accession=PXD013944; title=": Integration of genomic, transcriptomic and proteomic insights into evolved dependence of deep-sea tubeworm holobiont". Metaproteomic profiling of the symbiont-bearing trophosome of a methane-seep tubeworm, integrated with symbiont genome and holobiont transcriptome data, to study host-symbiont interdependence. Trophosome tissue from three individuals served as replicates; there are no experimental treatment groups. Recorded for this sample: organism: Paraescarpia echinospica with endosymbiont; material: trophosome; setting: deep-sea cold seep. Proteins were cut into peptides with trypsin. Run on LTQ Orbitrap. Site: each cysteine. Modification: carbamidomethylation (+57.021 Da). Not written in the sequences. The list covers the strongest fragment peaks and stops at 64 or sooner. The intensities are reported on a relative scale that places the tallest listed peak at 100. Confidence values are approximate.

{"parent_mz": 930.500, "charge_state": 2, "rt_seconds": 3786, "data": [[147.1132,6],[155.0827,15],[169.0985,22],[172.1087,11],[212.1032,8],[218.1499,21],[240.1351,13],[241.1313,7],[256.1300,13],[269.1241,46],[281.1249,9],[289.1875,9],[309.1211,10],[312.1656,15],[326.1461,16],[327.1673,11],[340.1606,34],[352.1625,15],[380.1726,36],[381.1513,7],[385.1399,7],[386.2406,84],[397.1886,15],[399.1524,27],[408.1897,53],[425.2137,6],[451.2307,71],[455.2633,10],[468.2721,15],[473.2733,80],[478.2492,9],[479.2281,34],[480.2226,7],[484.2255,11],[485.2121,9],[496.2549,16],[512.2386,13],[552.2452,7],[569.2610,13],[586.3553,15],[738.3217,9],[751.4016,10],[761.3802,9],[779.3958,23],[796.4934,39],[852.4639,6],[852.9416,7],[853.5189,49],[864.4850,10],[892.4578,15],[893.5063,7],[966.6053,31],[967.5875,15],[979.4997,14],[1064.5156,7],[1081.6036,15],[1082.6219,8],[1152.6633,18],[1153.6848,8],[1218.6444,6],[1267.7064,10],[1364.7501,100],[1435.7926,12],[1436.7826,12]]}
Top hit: VGPGNAPDADLGPLISPAAK - 99%
Mods: none
Formula: C82H134N22O27
Monoisotopic mass: 1858.9789 Da
Explained intensity: 67%
Bonds covered: 14 of 19
Measured neutral mass: 1858.985 Da
Stretches of unproven order: V1-G2, P3-N5, A9-D10, P13-L14
Annotation:
m/z 147.11: y1
m/z 155.08: internal GP
m/z 169.10: internal AP
m/z 212.10: internal GPG
m/z 218.15: y2
m/z 240.14: internal PAA
m/z 256.13: internal SPA
m/z 269.12: internal PGN
m/z 289.19: y3
m/z 326.15: internal GPGN
m/z 327.17: internal SPAA
m/z 340.16: internal PGNA
m/z 386.24: y4
m/z 399.15: internal PDAD
m/z 408.19: b5-NH3
m/z 425.21: b5
m/z 455.26: y5-H2O
m/z 473.27: y5
m/z 478.25: b6-H2O
m/z 479.23: b6-NH3
m/z 496.25: b6
m/z 512.24: internal PDADL
m/z 552.25: internal PGNAPD
m/z 569.26: internal PDADLG
m/z 586.36: y6
m/z 796.49: y8
m/z 852.46: y18 2+
m/z 853.52: y9
m/z 966.61: y10
m/z 1064.52: b12
m/z 1152.66: y12
m/z 1267.71: y13
m/z 1364.75: y14
m/z 1435.79: y15